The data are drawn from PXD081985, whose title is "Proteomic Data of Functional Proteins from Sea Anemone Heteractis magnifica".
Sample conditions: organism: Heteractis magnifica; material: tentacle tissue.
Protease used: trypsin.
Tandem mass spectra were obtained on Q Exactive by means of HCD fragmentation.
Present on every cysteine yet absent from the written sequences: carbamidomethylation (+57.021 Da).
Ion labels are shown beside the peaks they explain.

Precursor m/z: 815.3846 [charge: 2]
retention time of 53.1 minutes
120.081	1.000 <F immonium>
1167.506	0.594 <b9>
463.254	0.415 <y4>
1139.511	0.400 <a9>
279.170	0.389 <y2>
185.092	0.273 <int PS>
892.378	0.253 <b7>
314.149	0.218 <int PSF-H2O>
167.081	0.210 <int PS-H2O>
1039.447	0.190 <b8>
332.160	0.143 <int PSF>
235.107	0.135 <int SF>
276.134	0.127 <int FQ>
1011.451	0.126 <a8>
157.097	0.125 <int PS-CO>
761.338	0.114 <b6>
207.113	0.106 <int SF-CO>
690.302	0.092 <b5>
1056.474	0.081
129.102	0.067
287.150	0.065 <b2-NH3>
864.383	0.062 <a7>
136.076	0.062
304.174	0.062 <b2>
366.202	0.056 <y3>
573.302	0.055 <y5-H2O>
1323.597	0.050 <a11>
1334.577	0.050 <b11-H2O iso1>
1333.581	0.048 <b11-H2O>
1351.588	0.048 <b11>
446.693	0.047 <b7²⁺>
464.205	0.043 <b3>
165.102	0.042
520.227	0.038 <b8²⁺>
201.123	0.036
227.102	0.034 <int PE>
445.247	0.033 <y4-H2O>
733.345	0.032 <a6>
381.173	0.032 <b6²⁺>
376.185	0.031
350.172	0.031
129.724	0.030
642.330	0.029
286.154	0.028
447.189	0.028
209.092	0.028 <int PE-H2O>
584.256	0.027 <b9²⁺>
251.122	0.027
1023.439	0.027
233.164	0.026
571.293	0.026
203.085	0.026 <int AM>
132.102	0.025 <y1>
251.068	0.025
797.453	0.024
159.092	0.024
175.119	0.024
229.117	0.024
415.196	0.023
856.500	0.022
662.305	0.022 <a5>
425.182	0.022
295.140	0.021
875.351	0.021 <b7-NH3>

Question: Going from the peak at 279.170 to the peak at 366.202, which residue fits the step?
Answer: Difference 87.032, in line with serine (S) (residue mass 87.032).

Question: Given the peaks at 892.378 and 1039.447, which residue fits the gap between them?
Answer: Difference 147.069, in line with phenylalanine (F) (residue mass 147.068).

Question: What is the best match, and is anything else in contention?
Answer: FRCPEAMFQPSFL - almost certain, 99%

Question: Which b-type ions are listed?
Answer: b2, b3, b5, b6, b7, b8, b9 and b11.

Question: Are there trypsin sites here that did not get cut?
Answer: Yes, 1; the enzyme did not cut after R2.